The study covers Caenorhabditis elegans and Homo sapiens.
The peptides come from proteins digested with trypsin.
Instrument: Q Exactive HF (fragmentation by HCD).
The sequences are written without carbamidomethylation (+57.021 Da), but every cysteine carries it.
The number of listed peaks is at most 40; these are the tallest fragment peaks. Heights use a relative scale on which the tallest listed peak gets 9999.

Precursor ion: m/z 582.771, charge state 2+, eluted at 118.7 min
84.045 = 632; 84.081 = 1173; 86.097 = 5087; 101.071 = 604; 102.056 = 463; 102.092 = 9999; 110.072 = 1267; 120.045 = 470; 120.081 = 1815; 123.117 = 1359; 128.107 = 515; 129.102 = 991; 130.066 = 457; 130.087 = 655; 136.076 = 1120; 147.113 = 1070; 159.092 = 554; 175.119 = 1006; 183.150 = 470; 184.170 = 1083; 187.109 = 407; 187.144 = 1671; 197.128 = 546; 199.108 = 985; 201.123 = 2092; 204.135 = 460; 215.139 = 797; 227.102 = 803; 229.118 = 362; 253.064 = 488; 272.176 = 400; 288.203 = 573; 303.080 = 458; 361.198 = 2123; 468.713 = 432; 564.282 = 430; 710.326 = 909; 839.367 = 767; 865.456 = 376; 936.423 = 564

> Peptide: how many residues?
9 amino acid residues.

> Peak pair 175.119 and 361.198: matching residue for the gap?
The two peaks differ by 186.079; this matches tryptophan (W), residue mass 186.079.

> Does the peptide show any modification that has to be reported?
No, nothing to report.

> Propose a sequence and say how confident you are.
DLPESFDWR (secure, 99%)

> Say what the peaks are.
- 84.045: imm E-H2O
- 86.097: imm L/I
- 102.056: imm E
- 120.081: imm F
- 159.092: imm W
- 175.119: y1
- 201.123: a2
- 229.118: b2
- 361.198: y2
- 468.713: y7^2
- 710.326: y5
- 839.367: y6
- 936.423: y7

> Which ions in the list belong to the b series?
b2.

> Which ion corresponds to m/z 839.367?
The m/z 839.367 peak is y6, meaning the last 6 residues (ESFDWR), charge 1+.